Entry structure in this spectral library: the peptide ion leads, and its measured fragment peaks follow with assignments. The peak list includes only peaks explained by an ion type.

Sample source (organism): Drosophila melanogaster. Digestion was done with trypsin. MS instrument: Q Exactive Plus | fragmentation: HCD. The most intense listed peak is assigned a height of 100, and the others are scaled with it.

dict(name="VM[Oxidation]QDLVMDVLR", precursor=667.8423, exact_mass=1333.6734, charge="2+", mz=np.array([101.071,175.119,183.113,247.111,276.101,288.203,311.171,375.170,387.272,391.128,490.197,502.299,504.212,535.788,603.281,618.311,633.339,635.845,732.408,845.491,960.518,1070.566,1071.551,1088.576]), relInt=np.array([13,25,16,42,10,8,7,8,23,10,12,15,7,8,7,18,49,32,45,33,46,10,23,100]), annotation=["Imm-Q","y1","b2-CH4SO","b2","M[Oxidation]Q internal","y2","b3-CH4SO","b3","y3","M[Oxidation]QD internal","b4","y4","M[Oxidation]QDL internal","y9-H2O++","b5","y10++","y5","parent-CH4SO++","y6","y7","y8","y9-H2O","y9-NH3","y9"])
Assignment confidence: high

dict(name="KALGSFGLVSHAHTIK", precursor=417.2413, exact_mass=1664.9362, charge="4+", mz=np.array([120.081,129.102,130.087,143.118,147.113,171.113,187.144,215.139,225.099,260.197,353.704,361.245,370.245,397.220,437.749,439.267,446.754,457.277,498.304,503.296,522.802,531.807,569.341,661.367,706.400,793.432,892.501]), relInt=np.array([100,19,12,19,17,11,68,19,4,5,11,6,7,30,6,16,33,33,6,10,6,39,11,13,7,14,6]), annotation=["Imm-F","y1-H2O","y1-NH3","LG-CO internal","y1","LG internal","TI-CO internal","TI internal","SH internal","y2","y6++","y3","b4","y7++","y8-H2O++","b5-H2O","y8++","b5","y4","y9++","y10-H2O++","y10++","y5","b7","y6","y7","y8"])
Assignment confidence: high

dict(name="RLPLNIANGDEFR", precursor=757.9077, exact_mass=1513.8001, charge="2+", mz=np.array([112.087,120.081,157.109,158.092,175.119,270.193,305.160,322.188,325.186,451.230,623.319,707.456,749.395,1047.558,1064.585,1176.596,1193.629,1245.620,1358.713]), relInt=np.array([8,23,18,11,56,17,11,91,7,65,14,8,100,7,71,7,50,26,15]), annotation=["Imm-R-NH3","Imm-F","y1-H2O","y1-NH3","y1","b2","y2-NH3","y2","PLN internal","y3","y11++","b6","parent-NH3++","b10-NH3","b10","b11-NH3","b11","y11","y12"])
Assignment confidence: high